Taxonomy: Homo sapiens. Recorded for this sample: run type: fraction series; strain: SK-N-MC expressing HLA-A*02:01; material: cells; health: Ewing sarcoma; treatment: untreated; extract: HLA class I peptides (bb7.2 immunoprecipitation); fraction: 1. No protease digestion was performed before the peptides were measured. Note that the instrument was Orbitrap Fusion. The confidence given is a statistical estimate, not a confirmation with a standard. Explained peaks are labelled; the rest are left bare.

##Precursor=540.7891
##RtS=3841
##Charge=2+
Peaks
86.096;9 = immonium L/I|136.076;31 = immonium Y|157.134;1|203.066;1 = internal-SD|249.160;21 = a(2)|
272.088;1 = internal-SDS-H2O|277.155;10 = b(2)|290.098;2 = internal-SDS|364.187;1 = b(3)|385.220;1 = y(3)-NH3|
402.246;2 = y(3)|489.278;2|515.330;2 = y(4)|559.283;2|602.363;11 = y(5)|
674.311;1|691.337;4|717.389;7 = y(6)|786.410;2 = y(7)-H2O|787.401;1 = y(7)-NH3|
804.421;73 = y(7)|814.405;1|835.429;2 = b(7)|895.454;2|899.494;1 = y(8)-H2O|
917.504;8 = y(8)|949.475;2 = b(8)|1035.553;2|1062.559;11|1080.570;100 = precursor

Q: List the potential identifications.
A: YLSDSLRNL
How sure: almost certain, 99%
Alternatives: nothing close

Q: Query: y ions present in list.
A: y3, y4, y5, y6, y7 and y8.